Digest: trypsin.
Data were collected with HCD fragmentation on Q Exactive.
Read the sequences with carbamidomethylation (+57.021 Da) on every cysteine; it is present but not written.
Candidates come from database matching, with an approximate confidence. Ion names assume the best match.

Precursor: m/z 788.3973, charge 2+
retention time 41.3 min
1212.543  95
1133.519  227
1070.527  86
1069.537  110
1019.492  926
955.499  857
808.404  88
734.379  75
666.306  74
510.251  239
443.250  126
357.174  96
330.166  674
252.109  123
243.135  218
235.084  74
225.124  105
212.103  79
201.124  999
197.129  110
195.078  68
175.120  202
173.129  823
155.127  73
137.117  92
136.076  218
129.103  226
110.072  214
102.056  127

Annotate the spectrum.
ion	m/z
y1 +R	175.120
y7	808.404
y9 +PN	1019.492
y9^2	510.251
b2 +SL	201.124
b3 +E	330.166
b4 +L	443.250
b10	1070.527
y9-CH4SO	955.499
y10-CH4SO	1069.537
a2	173.129
internal-NP	212.103
internal-LE-H2O	225.124
internal-LE	243.135
immonium E	102.056

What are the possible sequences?
SLELNPNNSTAM(ox)LR
Assignment confidence: very strong

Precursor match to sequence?
The calculated m/z is 788.3934, so the error is +4.9 ppm.

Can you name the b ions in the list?
b2, b3, b4 and b10.